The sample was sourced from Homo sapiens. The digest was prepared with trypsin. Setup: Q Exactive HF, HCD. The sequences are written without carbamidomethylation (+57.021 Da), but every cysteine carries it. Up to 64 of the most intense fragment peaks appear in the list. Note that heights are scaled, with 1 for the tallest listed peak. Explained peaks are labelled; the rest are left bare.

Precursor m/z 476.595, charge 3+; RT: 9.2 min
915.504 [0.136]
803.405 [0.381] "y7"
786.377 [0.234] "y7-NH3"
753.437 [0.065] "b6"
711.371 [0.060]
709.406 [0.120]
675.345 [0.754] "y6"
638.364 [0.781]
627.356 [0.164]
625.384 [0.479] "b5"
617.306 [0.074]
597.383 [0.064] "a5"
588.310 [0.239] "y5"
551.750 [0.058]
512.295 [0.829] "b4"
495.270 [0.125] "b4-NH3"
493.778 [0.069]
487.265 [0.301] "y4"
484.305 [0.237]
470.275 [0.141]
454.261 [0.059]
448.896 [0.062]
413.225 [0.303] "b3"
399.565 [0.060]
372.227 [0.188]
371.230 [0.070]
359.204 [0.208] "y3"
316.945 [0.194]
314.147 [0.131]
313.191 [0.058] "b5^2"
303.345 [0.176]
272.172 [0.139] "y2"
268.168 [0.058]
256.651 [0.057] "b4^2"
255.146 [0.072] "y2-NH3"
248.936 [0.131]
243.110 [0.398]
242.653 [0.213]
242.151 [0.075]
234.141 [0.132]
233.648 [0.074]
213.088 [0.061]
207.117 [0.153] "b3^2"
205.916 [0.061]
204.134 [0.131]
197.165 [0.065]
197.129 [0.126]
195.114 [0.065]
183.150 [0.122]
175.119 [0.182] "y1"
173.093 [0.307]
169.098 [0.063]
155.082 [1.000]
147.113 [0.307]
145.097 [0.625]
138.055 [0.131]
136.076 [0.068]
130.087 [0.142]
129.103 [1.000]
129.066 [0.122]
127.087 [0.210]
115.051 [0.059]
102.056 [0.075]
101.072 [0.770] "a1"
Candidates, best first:
* QRQVLQSTQSPR (confidence 99%)
Molecular formula: C58H102N22O20
Calculated monoisotopic mass: 1426.7641 Da
Cleavages seen: 9 of 11
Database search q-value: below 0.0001
Source protein: PALM2-AKAP2 fusion protein (PALM2AKAP2, Q9Y2D5)
Position in protein: 970-981
Taxon: Homo sapiens
Residues the ladder does not order: Q1-Q3